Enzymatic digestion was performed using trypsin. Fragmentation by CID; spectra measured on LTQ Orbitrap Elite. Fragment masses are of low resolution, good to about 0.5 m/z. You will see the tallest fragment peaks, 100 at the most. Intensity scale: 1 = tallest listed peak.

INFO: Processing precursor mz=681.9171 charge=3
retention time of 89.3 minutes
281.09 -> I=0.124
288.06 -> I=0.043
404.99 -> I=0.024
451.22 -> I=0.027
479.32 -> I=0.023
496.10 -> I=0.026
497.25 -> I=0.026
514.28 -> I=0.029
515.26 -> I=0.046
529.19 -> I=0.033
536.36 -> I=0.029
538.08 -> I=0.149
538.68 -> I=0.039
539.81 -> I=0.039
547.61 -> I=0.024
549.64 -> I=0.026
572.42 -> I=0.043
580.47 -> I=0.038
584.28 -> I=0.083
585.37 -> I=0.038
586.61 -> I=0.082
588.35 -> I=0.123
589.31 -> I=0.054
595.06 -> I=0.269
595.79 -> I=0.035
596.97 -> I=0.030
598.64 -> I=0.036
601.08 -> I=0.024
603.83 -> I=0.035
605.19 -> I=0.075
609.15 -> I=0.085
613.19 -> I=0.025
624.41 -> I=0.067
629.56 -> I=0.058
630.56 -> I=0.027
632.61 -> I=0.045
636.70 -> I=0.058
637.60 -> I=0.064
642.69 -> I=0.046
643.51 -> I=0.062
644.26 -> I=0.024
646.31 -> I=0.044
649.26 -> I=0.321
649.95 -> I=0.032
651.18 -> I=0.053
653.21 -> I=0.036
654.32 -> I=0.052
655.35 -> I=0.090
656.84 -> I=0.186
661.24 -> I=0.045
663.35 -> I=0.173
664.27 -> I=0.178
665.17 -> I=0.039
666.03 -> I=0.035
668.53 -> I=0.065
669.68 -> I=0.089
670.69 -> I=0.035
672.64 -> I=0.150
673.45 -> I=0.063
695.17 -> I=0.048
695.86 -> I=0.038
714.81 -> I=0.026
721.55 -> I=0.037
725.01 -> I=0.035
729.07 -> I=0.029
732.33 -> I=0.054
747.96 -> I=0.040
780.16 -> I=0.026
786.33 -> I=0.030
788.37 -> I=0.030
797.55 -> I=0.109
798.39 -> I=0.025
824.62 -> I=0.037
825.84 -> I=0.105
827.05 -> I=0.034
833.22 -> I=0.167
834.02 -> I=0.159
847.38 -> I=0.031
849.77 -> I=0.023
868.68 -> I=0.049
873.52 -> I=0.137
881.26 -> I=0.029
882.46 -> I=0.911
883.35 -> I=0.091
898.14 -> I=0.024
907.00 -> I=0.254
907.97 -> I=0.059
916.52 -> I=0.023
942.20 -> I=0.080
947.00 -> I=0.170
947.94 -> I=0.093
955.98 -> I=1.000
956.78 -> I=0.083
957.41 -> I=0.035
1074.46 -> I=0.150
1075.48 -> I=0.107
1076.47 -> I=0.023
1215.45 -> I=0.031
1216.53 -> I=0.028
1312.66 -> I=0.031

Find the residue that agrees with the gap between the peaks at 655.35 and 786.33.
It works out to 130.98, which fits methionine (M) (residue mass 131.04).

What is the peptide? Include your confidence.
KEESEES(ph)EDDMGFGLFD
Confidence: probable, 85%
Competing matches: KEES(ph)EESEDDMGFGLFD [unlikely, 15%]
The fragments leave the site open.

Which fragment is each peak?
- y2+, 281.09
- y4+, 451.22
- y6+, 655.35
- y7+, 786.33
- b6+, 732.33
- b13++, 797.55
- b14++, 825.84
- b15++, 882.46
- b16++, 955.98
- b11-H3PO4++, 646.31
- b15-H3PO4++, 833.22
- b15-H2O++, 873.52
- b16-H3PO4++, 907.00
- b16-H2O++, 947.00
- precursor-H3PO4+++, 649.26

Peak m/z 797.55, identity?
The peak at m/z 797.55 is assigned to b13++, which represents the first 13 residues (KEESEESEDDMGF), charge 2+.

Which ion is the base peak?
The peak at m/z 955.98 is assigned to b16++, which represents the first 16 residues (KEESEESEDDMGFGLF), charge 2+.

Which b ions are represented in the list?
b6, b13, b14, b15 and b16.

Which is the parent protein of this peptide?
Large ribosomal subunit protein P1 (Rplp1, P47955), residues 98 to 114.